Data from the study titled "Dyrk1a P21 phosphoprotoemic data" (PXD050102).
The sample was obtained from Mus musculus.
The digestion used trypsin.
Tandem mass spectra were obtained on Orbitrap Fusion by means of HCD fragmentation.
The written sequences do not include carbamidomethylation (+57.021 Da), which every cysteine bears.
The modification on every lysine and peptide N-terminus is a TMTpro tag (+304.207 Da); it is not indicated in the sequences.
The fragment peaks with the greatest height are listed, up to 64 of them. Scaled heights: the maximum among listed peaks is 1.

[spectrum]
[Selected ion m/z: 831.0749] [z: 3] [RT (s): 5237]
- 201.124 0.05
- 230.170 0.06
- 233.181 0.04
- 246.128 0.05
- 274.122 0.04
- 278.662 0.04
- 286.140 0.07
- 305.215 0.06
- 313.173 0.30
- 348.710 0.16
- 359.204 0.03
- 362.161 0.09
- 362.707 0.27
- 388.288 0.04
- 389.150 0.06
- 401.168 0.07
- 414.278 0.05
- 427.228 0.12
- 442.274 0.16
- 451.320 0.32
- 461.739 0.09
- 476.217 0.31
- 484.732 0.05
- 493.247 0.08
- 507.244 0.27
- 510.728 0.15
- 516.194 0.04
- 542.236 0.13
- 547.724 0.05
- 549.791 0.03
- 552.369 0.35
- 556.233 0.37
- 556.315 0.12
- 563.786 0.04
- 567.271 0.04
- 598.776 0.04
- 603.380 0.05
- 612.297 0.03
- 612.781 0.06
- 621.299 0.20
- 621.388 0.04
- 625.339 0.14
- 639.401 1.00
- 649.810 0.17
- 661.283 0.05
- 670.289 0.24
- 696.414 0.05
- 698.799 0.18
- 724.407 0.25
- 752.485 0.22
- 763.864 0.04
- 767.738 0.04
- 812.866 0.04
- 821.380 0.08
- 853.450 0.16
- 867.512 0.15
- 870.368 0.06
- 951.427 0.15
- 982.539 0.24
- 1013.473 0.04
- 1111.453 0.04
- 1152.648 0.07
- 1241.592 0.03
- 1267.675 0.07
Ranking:
* HNS(ph)VECLDGLDDISTK (99%)
Elemental formula: C89[13C]14H170N23[15N]4O39PS
Calculated mass: 2490.1959 Da
Precursor mass error: +2.8 ppm
Matched intensity: 85%
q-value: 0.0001
Source protein: G protein-activated inward rectifier potassium channel 1 (Kcnj3, P63250)
Species: Mus musculus
Measured neutral mass: 2490.203 Da
Order not fixed by the main ion series: V4-E5
Assigned peaks:
int IS	201.124
int CL-CO	246.128
int CL	274.122
b2 2+	278.662
int LDG	286.140
intact tag	305.215
b3-H3PO4 2+	313.173
b3 2+	362.161
b4-H3PO4 2+	362.707
int VEC	389.150
int DGLD	401.168
a1	414.278
b5-H3PO4 2+	427.228
b1	442.274
y1	451.320
b5 2+	476.217
b6-H3PO4 2+	507.244
b6-NH3 2+	547.724
y2	552.369
b6 2+	556.233
b2	556.315
b7-H3PO4 2+	563.786
b8-H3PO4 2+	621.299
y3-H2O	621.388
b3-H3PO4	625.339
y3	639.401
b9-H3PO4 2+	649.810
b8-H2O 2+	661.283
b8 2+	670.289
b9 2+	698.799
b4-H3PO4	724.407
y4	752.485
b11-H3PO4 2+	763.864
b12-H3PO4 2+	821.380
b5-H3PO4	853.450
y5	867.512
b12 2+	870.368
b5	951.427
y6	982.539
b6-H3PO4	1013.473
b6	1111.453
y8	1152.648
b8-H3PO4	1241.592
y9	1267.675